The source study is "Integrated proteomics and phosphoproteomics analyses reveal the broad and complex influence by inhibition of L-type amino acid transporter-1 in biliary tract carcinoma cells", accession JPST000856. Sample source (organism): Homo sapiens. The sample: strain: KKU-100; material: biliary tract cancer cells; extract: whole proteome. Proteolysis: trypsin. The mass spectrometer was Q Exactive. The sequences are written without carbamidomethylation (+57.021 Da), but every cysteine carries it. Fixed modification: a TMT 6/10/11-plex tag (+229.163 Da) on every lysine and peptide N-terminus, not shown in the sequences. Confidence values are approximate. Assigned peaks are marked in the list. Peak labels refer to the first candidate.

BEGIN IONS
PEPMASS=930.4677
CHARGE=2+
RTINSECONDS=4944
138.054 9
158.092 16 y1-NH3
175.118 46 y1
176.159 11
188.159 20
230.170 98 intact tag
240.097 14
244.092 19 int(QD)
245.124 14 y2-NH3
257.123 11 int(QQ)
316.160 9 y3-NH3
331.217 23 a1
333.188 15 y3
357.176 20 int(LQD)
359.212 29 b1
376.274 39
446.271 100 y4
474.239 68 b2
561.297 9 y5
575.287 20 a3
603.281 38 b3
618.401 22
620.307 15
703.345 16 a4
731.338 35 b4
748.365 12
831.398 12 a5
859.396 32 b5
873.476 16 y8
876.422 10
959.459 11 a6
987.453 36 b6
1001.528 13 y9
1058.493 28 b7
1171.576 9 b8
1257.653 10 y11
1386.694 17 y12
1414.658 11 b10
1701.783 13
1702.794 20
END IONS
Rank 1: EDEQQQALQDIASR (0.99)
Chemical formula: C73[13C]4H127N22[15N]O30; Backbone bonds with an ion: 12 of 13; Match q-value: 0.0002; Order not fixed by the main ion series: A12-S13